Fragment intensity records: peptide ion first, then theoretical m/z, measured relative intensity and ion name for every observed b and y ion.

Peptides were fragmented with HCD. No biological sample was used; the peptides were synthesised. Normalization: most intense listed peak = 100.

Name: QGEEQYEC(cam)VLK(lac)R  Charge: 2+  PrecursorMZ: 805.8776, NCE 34
175.119 100 y(1)
186.087 16 b(2)
315.130 16 b(3)
375.235 24 y(2)
444.173 10 b(4)
488.319 30 y(3)
587.388 12 y(4)
1482.689 12 y(11)

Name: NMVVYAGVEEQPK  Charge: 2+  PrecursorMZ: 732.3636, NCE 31
147.113 52 y(1)
244.166 29 y(2)
246.091 100 b(2)
345.159 97 b(3)
365.193 4 y(6)++
372.224 15 y(3)
444.228 15 b(4)
501.267 21 y(4)
510.753 3 y(9)++
607.291 7 b(5)
630.309 36 y(5)
675.342 10 y(12)++
729.378 3 y(6)
735.349 1 b(7)
786.399 42 y(7)
834.418 1 b(8)
857.436 25 y(8)
1020.500 52 y(9)
1119.568 47 y(10)
1218.636 24 y(11)

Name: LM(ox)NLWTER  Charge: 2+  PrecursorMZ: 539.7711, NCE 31
175.119 83 y(1)
261.127 71 b(2)
296.148 32 y(4)++
304.162 3 y(2)
375.170 51 b(3)
405.209 22 y(3)
488.254 12 b(4)
591.289 78 y(4)
704.373 30 y(5)
818.416 100 y(6)
965.451 14 y(7)

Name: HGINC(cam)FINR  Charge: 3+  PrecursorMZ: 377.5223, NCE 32
175.119 25 y(1)
195.088 15 b(2)
201.627 1 y(3)++
211.611 8 b(4)++
275.161 1 y(4)++
289.162 34 y(2)
291.626 6 b(5)++
355.176 1 y(5)++
402.246 100 y(3)
422.215 26 b(4)
549.314 24 y(4)
582.245 32 b(5)
709.345 1 y(5)
729.314 7 b(6)

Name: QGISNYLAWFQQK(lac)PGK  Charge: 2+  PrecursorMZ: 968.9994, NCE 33
147.113 5 y(1)
386.203 9 b(4)
757.420 100 y(6)
776.394 6 b(7)
776.401 6 y(12)++
895.947 5 b(15)++
1308.637 7 b(11)
1551.795 11 y(12)

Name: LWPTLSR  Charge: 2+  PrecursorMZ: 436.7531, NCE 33
175.119 18 y(1)
287.171 13 y(5)++
300.171 8 b(2)
375.235 8 y(3)
476.283 17 y(4)
573.336 100 y(5)

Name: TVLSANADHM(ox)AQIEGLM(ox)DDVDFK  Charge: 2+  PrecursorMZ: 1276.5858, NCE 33
147.113 35 y(1)
201.123 41 b(2)
294.181 100 y(2)
314.207 12 b(3)
409.208 50 y(3)
508.277 34 y(4)
623.304 22 y(5)
738.330 17 y(6)
909.442 20 b(9)
1055.471 18 y(9)
1056.478 34 b(10)
1184.514 17 y(10)
1255.574 12 b(12)
1497.700 20 b(14)
1667.806 13 b(16)

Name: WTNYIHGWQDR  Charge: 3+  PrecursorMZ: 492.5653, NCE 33
175.119 60 y(1)
288.134 5 b(2)
290.146 7 y(2)
399.686 68 y(6)++
418.204 13 y(3)
456.228 11 y(7)++
537.759 12 y(8)++
594.781 8 y(9)++
604.284 18 y(4)
645.305 12 y(10)++
661.305 100 y(5)
798.364 86 y(6)
911.448 19 y(7)
1074.512 7 y(8)

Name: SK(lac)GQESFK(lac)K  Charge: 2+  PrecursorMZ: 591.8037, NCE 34
147.113 8 y(1)
288.155 30 b(2)
291.168 1 y(4)++
345.177 11 b(3)
347.229 30 y(2)
419.719 1 y(6)++
448.230 1 y(7)++
473.235 2 b(4)
494.297 11 y(3)
548.288 6 y(8)++
581.329 20 y(4)
602.278 2 b(5)
689.310 1 b(6)
710.372 17 y(5)
836.378 1 b(7)
838.430 7 y(6)
895.452 100 y(7)
1036.495 1 b(8)
1095.568 1 y(8)

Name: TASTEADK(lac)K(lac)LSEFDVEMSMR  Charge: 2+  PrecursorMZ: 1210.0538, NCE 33
175.119 39 y(1)
393.191 32 y(3)
524.232 29 y(4)
653.275 34 y(5)
752.343 50 y(6)
867.370 43 y(7)
1014.438 33 y(8)
1143.481 33 y(9)
1230.513 100 y(10)
1343.597 96 y(11)
1543.713 73 y(12)

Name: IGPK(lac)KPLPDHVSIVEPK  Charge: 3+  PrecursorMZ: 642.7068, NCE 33
147.113 16 y(1)
171.113 13 b(2)
187.108 1 y(3)++
244.166 100 y(2)
268.166 1 b(3)
373.208 4 y(3)
403.760 1 b(7)++
454.764 13 y(8)++
468.282 9 b(4)
472.277 5 y(4)
509.800 1 b(9)++
512.277 1 y(9)++
560.803 19 y(10)++
578.330 12 b(10)++
585.361 4 y(5)
596.377 5 b(5)
617.346 4 y(11)++
627.864 7 b(11)++
665.872 11 y(12)++
671.380 17 b(12)++
672.393 40 y(6)
693.429 7 b(6)
727.922 5 b(13)++
729.919 10 y(13)++
771.461 16 y(7)
777.456 4 b(14)++
806.513 7 b(7)
829.977 3 y(14)++
841.977 7 b(15)++
878.504 5 y(15)++
903.566 1 b(8)
907.015 5 y(16)++
908.520 8 y(8)
1018.593 5 b(9)
1023.547 3 y(9)
1120.600 14 y(10)
1155.652 1 b(10)
1233.684 2 y(11)
1330.737 19 y(12)
1458.832 2 y(13)

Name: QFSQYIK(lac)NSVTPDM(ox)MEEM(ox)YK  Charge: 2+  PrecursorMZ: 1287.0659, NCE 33
276.134 28 b(2)
310.176 21 y(2)
363.166 35 b(3)
457.212 19 y(3)
654.288 24 b(5)
715.297 18 y(5)
767.372 18 b(6)
993.373 19 y(7)
1205.452 100 y(9)
1306.500 50 y(10)
1492.600 24 y(12)

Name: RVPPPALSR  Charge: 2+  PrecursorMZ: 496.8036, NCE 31
175.119 48 y(1)
225.645 7 b(4)++
256.177 53 b(2)
262.151 7 y(2)
272.166 25 y(5)++
274.171 9 b(5)++
320.692 13 y(6)++
353.230 1 b(3)
366.232 5 b(7)++
369.219 50 y(7)++
375.235 3 y(3)
450.282 1 b(4)
543.325 8 y(5)
618.372 32 b(6)
640.378 11 y(6)
731.456 22 b(7)
737.430 100 y(7)
818.488 20 b(8)
836.499 57 y(8)